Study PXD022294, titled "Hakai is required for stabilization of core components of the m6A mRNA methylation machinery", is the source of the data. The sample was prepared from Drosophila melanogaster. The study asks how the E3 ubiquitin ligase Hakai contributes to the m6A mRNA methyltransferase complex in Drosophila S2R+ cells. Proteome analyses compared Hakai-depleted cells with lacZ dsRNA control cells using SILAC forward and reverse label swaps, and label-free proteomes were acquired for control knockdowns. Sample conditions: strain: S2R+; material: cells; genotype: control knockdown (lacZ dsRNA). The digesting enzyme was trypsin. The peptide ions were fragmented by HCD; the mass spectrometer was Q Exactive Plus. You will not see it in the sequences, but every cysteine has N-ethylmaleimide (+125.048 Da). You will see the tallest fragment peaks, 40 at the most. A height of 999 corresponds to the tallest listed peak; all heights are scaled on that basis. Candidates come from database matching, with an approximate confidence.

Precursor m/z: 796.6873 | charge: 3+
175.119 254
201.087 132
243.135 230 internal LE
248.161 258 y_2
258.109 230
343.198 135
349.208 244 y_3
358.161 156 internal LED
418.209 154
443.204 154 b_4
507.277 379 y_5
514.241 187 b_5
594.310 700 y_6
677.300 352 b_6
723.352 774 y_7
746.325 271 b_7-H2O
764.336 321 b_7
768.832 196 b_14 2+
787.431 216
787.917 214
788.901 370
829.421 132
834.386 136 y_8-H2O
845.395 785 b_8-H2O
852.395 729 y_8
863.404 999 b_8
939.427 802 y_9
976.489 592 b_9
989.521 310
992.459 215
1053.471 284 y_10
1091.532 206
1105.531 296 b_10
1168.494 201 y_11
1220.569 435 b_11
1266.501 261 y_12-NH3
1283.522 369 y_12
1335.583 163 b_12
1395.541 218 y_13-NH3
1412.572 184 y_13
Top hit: FSAHAYSVLEDDNSEESGTTTK
Est. probability: 99%
Alternatives: nothing close
PTMs: none
Formula: C100H150N26O42
Mass error: -0.0 ppm
Cleavages seen: 16 of 21
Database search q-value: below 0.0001
Observed mass: 2387.040 Da
Residues the ladder does not order: F1-H4, G18-T19, T21-K22